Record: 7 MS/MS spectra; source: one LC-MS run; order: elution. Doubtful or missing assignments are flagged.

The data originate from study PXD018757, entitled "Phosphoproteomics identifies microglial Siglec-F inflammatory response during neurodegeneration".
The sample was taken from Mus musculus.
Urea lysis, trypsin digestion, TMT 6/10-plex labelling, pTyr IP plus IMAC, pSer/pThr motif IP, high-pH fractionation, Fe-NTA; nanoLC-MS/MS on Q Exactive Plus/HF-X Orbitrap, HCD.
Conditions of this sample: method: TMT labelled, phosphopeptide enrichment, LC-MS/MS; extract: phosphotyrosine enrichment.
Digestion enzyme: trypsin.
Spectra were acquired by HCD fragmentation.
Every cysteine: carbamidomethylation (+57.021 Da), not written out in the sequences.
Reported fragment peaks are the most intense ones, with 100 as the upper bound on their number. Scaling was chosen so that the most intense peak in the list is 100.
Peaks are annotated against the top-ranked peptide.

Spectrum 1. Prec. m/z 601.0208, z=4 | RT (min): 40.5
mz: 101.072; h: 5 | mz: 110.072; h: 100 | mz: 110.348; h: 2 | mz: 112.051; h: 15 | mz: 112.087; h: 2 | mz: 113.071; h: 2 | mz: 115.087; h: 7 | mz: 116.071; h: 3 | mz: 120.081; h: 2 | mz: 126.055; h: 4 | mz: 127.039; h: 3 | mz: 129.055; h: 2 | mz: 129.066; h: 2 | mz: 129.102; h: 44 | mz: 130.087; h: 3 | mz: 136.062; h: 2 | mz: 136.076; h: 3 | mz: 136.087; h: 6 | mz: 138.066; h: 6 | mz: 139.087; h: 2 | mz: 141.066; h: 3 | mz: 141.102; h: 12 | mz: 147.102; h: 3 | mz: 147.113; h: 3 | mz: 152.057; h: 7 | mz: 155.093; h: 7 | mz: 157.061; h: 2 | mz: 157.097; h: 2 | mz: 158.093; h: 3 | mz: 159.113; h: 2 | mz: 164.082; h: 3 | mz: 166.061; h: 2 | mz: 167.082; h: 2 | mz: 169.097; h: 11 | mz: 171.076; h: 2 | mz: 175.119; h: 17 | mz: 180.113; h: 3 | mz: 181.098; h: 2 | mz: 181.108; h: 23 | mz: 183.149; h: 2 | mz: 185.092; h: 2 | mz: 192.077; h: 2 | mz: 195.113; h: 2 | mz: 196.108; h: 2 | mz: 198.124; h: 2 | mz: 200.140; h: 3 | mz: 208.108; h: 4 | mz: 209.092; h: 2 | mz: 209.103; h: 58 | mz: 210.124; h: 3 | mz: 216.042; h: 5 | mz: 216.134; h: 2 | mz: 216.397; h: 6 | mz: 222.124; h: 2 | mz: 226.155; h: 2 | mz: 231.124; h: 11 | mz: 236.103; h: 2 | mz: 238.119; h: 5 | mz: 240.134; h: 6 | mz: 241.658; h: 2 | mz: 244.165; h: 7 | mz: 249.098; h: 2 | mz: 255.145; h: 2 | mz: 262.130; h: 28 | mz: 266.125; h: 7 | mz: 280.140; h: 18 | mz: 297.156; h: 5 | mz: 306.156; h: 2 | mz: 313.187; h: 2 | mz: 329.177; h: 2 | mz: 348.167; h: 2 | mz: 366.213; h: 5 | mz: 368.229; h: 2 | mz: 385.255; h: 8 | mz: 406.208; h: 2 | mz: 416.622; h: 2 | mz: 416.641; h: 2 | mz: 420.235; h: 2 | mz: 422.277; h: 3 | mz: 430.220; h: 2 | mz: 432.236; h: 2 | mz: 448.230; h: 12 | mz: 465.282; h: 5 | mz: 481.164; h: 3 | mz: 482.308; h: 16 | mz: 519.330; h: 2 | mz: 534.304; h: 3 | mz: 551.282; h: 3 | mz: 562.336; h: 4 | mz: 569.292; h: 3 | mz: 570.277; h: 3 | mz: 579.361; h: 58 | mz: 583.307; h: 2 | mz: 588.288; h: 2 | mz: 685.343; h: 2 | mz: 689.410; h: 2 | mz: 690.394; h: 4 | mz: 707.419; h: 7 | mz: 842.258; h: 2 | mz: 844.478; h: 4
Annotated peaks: none made
Interpretation: no confident match

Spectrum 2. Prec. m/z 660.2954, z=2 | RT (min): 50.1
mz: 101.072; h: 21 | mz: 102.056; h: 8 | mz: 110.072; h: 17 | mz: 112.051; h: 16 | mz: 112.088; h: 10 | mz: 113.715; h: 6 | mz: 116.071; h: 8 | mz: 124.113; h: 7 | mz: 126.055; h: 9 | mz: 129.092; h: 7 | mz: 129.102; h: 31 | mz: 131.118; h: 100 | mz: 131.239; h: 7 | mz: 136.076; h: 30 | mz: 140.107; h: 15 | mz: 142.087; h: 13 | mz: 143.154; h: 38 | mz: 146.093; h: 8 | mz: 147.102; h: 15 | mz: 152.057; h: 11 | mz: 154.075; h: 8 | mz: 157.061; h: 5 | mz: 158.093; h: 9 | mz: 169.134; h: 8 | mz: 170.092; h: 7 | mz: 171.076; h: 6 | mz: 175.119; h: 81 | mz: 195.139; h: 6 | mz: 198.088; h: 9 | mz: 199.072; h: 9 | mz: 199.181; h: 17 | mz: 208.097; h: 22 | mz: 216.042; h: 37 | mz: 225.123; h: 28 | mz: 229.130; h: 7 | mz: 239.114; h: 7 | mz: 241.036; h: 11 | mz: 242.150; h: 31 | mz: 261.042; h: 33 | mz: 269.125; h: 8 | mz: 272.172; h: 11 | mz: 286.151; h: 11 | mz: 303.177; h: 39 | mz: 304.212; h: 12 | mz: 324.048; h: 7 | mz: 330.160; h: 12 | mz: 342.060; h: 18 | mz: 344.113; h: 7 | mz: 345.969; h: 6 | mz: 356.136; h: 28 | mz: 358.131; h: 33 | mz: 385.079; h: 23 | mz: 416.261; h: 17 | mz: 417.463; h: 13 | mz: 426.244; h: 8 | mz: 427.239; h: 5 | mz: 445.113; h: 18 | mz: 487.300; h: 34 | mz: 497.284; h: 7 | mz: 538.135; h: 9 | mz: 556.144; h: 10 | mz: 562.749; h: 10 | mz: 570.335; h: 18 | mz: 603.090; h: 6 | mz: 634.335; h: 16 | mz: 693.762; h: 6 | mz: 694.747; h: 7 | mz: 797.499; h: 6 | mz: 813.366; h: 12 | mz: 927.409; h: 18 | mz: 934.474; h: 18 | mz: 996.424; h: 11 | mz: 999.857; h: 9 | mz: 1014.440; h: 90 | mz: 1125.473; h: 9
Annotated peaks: y1 +R = 175.12, y2 +Q = 303.18, y3 +L = 416.26, y4 +A = 487.30, y5 +M[+15.9949] = 634.34, b2 +IQ = 242.15, y1-NH3 = 158.09, y2-NH3 = 286.15, y5-CH4SO = 570.34, y8-CH4SO = 1014.44, b2-NH3 = 225.12, internal-S[+79.9663]NY = 445.11, Imm-Q = 101.07, Imm-R-NH3 = 112.09, Imm-Y = 136.08
Interpretation: IQS[+79.9663]NYM[+15.9949]ALQR (likely, 80%); or IQSNY[+79.9663]M[+15.9949]ALQR (unlikely, 5%); or something unlisted (unlikely, 15%)

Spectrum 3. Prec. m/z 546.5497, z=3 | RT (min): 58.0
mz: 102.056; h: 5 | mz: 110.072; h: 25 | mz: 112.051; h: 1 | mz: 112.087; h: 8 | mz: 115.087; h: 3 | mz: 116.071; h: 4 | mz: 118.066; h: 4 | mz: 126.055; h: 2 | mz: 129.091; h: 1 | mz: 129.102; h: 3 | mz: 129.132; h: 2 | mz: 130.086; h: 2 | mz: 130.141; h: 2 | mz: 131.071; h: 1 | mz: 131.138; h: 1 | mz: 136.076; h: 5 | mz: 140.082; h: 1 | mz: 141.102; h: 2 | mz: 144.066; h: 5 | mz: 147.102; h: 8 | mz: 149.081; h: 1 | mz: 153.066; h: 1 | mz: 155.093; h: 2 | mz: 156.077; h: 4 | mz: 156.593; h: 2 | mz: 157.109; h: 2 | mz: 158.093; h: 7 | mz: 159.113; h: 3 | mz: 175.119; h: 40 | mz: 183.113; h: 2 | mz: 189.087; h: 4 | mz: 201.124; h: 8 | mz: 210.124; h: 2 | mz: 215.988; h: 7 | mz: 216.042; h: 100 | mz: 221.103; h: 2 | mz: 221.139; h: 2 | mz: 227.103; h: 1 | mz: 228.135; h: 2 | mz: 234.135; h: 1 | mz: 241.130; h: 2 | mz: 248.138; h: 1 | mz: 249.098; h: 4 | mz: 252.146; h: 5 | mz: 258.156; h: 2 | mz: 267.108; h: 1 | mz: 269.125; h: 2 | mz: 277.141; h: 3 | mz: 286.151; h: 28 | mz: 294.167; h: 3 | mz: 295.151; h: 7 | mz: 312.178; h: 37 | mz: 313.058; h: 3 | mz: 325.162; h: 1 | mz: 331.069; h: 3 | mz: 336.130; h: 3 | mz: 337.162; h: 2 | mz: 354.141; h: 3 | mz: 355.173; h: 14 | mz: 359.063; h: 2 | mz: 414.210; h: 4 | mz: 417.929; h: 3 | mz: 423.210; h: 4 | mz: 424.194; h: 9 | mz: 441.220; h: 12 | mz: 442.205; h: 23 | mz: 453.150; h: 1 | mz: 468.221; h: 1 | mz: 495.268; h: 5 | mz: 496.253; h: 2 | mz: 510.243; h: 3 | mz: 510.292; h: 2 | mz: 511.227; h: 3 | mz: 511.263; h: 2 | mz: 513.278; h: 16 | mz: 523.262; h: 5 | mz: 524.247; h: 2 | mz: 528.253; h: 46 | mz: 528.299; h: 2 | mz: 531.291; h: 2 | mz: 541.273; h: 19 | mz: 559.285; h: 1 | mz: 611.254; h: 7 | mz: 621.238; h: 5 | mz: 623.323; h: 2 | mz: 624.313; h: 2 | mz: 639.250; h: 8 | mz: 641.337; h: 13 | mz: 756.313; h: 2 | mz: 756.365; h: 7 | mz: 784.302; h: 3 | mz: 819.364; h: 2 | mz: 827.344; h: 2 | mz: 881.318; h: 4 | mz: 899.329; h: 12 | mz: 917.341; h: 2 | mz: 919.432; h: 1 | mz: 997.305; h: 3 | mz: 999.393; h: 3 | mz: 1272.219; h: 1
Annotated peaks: y1 +R = 175.12, y2 +H = 312.18, y2²⁺ = 156.59, y3 +E = 441.22, y4 +S = 528.25, y5 +I = 641.34, y6 +D = 756.37, y7 +Y[+79.9663] = 999.39, b2 +RE = 286.15, b3 +S[+79.9663] = 453.15, b5 +SV = 639.25, b7 +Y[+79.9663]D = 997.31, y1-H2O = 157.11, y1-NH3 = 158.09, y2-H2O = 294.17, y2-NH3 = 295.15, y3-H2O = 423.21, y3-NH3 = 424.19, y4-H2O = 510.24, y4-NH3 = 511.23, y5-H2O = 623.32, y5-NH3 = 624.31, b2-NH3 = 269.13, b3-H3PO4 = 355.17, b4-H3PO4 = 442.21, b5-H3PO4 = 541.27, b5-H2O = 621.24, b6-H3PO4 = 784.30, b7-H3PO4 = 899.33, a2 = 258.16, a5 = 611.25, internal-IS-H2O = 183.11, internal-IS = 201.12, internal-EH-H2O = 249.10, internal-EH = 267.11, internal-Y[+79.9663]D-CO = 331.07, internal-SEH-H2O = 336.13, internal-SEH = 354.14, internal-Y[+79.9663]D = 359.06, Imm-E = 102.06, Imm-H = 110.07, Imm-R-NH3 = 112.09, Imm-Y = 136.08, Imm-Y(ph) = 216.04
Interpretation: RES[+79.9663]SVY[+79.9663]DISEHR (confident, 98%)

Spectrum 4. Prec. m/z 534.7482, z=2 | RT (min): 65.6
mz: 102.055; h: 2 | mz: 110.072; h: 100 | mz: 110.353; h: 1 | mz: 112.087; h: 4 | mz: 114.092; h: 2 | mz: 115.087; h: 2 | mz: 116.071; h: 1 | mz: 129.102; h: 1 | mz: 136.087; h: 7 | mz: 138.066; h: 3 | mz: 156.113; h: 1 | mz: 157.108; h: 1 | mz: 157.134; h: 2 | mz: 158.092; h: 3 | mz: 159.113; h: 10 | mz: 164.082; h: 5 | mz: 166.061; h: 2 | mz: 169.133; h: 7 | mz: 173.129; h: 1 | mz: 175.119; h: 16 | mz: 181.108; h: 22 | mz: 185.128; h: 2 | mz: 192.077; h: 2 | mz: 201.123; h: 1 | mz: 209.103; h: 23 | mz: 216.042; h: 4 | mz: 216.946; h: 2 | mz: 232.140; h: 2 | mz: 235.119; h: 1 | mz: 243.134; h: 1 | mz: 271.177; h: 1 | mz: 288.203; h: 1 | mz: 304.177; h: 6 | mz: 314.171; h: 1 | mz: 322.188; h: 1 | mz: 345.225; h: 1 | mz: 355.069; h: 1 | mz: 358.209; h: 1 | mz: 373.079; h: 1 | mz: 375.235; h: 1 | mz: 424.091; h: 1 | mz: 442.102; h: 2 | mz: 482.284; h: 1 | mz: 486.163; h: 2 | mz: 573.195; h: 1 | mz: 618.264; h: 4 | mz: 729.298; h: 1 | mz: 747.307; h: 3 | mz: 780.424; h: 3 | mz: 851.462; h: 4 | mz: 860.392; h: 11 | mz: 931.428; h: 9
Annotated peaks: y1 +R = 175.12, y2 +L = 288.20, y3 +S = 375.24, y4 +Y[+79.9663] = 618.26, y5 +E = 747.31, y6 +L = 860.39, y7 +A = 931.43, b2 +HA = 209.10, b3 +L = 322.19, y1-H2O = 157.11, y1-NH3 = 158.09, y2-NH3 = 271.18, y3-NH3 = 358.21, y5-H2O = 729.30, b3-H2O = 304.18, a2 = 181.11, internal-AL-CO = 157.13, internal-SL-CO = 173.13, internal-AL = 185.13, internal-SL = 201.12, internal-LE = 243.13, internal-ALE = 314.17, internal-EY[+79.9663]-H2O = 355.07, internal-EY[+79.9663] = 373.08, internal-LEY[+79.9663] = 486.16, internal-LEY[+79.9663]S = 573.20, Imm-E = 102.06, Imm-H = 110.07, Imm-R-NH3 = 112.09, Imm-Y(ph) = 216.04
Interpretation: HALEY[+79.9663]SLR (confident, 99%)

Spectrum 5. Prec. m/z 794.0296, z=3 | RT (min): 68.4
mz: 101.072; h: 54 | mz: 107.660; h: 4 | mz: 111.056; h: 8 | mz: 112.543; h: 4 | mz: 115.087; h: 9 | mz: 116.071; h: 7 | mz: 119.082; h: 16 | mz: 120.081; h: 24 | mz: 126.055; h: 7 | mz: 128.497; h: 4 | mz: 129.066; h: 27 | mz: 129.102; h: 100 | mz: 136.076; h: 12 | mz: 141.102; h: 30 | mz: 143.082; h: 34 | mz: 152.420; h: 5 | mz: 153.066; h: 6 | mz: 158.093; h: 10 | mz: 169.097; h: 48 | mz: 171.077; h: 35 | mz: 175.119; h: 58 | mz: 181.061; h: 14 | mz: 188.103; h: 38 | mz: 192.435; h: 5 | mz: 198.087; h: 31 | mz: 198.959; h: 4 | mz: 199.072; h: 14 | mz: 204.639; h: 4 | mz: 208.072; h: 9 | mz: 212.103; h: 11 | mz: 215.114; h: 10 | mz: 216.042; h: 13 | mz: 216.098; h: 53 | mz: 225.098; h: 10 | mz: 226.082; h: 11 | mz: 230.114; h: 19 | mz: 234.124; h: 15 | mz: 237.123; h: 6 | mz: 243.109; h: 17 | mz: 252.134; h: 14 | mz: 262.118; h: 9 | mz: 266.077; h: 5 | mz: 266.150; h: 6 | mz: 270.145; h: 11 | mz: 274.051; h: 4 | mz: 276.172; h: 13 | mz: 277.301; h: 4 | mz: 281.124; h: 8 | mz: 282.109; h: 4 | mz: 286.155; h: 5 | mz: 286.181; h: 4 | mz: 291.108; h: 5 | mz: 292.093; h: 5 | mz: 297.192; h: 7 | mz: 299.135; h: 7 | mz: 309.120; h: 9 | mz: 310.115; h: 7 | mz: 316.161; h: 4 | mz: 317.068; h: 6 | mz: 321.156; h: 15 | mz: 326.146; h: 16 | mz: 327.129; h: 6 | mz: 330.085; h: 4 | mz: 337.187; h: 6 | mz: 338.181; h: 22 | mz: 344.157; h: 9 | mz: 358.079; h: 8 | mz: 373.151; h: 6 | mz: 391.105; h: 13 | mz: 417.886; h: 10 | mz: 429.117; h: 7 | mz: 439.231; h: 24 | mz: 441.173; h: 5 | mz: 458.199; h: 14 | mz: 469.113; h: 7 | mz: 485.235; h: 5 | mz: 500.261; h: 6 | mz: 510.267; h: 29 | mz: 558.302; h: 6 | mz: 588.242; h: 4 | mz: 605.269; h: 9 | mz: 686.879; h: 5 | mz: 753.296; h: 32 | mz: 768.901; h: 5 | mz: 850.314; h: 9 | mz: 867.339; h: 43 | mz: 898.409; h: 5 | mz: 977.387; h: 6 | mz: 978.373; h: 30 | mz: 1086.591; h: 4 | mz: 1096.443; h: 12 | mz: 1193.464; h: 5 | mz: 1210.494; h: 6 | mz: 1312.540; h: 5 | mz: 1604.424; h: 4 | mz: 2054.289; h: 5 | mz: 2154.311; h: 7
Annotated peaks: y1 +R = 175.12, y2 +Y = 338.18, y3 +T = 439.23, y4 +A = 510.27, y5 +Y[+79.9663] = 753.30, y6 +N = 867.34, y8 +TQ = 1096.44, y9 +N = 1210.49, b2 +NT = 216.10, b3 +Q = 344.16, b4 +N = 458.20, b5 +F = 605.27, y1-NH3 = 158.09, y2-NH3 = 321.16, y6-NH3 = 850.31, y7-H2O = 977.39, y7-NH3 = 978.37, y9-NH3 = 1193.46, b2-H2O = 198.09, b2-NH3 = 199.07, b3-H2O = 326.15, b3-NH3 = 327.13, b4-NH3 = 441.17, b5-NH3 = 588.24, a2 = 188.10, a3 = 316.16, internal-PA-CO = 141.10, internal-PA = 169.10, internal-TQ-H2O = 212.10, internal-QN-CO = 215.11, internal-TQ = 230.11, internal-NF-CO = 234.12, internal-QN = 243.11, internal-PAT-H2O = 252.13, internal-NF = 262.12, internal-PAP = 266.15, internal-PAT = 270.15, internal-FK = 276.17, internal-KPA = 297.19, internal-NY[+79.9663]-CO = 330.09, internal-PAPA = 337.19, internal-NY[+79.9663] = 358.08, internal-NY[+79.9663]A = 429.12, internal-PATNT = 485.24, Imm-Q = 101.07, Imm-F = 120.08, Imm-Y = 136.08, Imm-Y(ph) = 216.04
Interpretation: NTQNFKPAPATNTQNY[+79.9663]ATYR (confident, 99%)

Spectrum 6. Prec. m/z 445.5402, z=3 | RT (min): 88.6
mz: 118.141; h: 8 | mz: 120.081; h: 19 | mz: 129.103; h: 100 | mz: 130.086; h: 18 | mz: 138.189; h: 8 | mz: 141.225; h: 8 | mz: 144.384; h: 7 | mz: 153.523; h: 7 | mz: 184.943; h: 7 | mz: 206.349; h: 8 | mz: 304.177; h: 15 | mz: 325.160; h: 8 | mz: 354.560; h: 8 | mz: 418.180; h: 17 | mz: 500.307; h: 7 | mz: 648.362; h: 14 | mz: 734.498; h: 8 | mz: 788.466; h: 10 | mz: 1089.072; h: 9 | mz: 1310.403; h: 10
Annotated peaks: none made
Interpretation: no confident match

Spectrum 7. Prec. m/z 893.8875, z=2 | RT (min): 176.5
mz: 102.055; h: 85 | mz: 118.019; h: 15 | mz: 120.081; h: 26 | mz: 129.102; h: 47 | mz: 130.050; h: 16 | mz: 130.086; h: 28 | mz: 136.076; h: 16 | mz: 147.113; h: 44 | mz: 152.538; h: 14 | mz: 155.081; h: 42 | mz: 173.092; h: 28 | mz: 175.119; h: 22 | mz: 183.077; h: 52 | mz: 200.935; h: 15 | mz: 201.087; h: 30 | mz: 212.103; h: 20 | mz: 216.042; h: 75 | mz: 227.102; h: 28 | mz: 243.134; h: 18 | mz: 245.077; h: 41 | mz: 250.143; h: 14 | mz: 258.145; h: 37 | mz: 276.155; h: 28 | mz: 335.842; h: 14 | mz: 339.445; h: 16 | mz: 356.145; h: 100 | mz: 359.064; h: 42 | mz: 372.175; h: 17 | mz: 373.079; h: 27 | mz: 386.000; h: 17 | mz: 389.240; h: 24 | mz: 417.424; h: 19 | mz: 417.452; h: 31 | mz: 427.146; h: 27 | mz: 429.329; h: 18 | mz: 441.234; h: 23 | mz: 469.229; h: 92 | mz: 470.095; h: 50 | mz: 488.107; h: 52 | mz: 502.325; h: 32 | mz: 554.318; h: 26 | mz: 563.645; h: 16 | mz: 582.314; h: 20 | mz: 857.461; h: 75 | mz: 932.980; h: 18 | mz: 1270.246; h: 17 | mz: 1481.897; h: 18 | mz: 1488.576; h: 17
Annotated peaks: y1 +K = 147.11, y2 +E = 276.16, y3 +L = 389.24, y4 +I = 502.33, y7 +PEE = 857.46, b2 +EA = 201.09, y1-H2O = 129.10, y1-NH3 = 130.09, y2-H2O = 258.15, b2-H2O = 183.08, b4-H2O = 427.15, a1 = 102.06, a2 = 173.09, internal-PEE = 356.15, internal-EEI = 372.18, internal-ELPE = 469.23, internal-EDY[+79.9663]-H2O = 470.10, internal-EDY[+79.9663] = 488.11, internal-PEEIL = 582.31, Imm-Y = 136.08, Imm-Y(ph) = 216.04
Interpretation: EAEDY[+79.9663]ELPEEILEK (probable, 90%)